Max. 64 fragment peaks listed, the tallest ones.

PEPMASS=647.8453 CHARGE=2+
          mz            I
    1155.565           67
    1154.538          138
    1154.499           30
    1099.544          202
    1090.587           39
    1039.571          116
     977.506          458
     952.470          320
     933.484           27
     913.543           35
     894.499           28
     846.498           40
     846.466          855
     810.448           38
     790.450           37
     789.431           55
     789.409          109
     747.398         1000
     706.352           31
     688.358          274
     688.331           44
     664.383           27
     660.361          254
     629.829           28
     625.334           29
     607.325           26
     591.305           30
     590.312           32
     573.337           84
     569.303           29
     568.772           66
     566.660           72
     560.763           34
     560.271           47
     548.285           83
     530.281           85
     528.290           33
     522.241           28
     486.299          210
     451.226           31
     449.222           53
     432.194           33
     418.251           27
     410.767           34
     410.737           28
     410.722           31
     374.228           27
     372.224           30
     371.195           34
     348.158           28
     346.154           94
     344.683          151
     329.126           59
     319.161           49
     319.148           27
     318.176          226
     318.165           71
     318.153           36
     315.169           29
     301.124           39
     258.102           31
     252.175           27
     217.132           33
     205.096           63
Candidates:
#1 GFLMVSSSPLTR 99%
Molecular formula: C57H95N15O17S | Calculated monoisotopic mass: 1293.6751 Da | Mass error: +0.7 ppm | Bond coverage: 7 of 11 | Species: Caulobacter vibrioides
Fragment ions: 205.096 (b2); 318.176 (b3); 372.224 (y3-NH3); 449.222 (b4); 486.299 (y4); 530.281 (b5-H2O); 548.285 (b5); 573.337 (y5); 660.361 (y6); 747.398 (y7); 846.466 (y8); 977.506 (y9); 1090.587 (y10)

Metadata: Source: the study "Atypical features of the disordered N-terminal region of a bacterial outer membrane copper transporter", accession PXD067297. The biological material was derived from Caulobacter vibrioides NA1000. Sample conditions: strain: NA1000; medium: PYE. Cleavage enzyme: trypsin. Acquisition was done on timsTOF Pro.